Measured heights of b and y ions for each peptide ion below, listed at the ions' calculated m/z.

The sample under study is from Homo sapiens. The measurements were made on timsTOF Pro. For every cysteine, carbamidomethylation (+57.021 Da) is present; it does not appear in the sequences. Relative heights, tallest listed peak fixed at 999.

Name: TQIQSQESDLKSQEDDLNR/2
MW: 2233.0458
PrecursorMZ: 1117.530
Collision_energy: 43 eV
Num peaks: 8
289.162 999 y2
402.246 359 y3
517.273 320 y4
632.300 397 y5
761.342 653 y6
815.389 628 b7
976.433 768 y8
1419.671 256 y12

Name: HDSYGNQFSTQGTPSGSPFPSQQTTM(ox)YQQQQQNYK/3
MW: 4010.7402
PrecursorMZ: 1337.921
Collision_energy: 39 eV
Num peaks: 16
310.176 573 y2
552.278 999 y4
680.336 182 y5
712.297 391 b13 2+
802.311 191 b7
808.395 191 y6
1008.958 513 y16 2+
1131.018 269 y18 2+
1203.045 217 y20 2+
1227.575 504 y9
1265.518 209 b11
1295.087 391 y22 2+
1319.576 278 b25 2+
1345.611 504 y23 2+
1393.093 539 b26 2+
1423.587 191 b13

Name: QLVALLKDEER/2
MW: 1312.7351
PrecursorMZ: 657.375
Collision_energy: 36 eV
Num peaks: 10
242.150 645 b2
304.162 515 y2
433.204 230 y3
548.231 999 y4
638.424 423 b6
676.326 323 y5
789.410 553 y6
902.494 407 y7
973.531 315 y8
1072.600 269 y9

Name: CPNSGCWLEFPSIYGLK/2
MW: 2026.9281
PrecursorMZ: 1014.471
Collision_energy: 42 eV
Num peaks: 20
258.091 660 b2
317.218 694 y3
372.134 525 b3
459.166 491 b4
480.282 457 y4
516.187 550 b5
593.366 220 y5
676.218 838 b6
680.398 406 y6
777.451 999 y7
862.297 93 b7
924.519 542 y8
975.381 457 b8
1053.562 237 y9
1104.424 330 b9
1166.646 398 y10
1251.492 85 b10
1352.725 356 y11
1512.755 102 y12
1548.661 186 b13

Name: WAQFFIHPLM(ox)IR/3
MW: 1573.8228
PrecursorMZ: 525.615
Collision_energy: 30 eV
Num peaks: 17
258.124 260 b2
288.203 300 y2
323.191 615 y5 2+
386.182 115 b3
391.721 465 y6 2+
435.238 624 y3
514.261 455 b8 2+
521.797 270 y8 2+
533.251 130 b4
548.323 285 y4
595.331 604 y9 2+
645.375 999 y5
694.879 410 y11 2+
782.434 654 y6
895.518 305 y7
1042.587 160 y8
1189.655 250 y9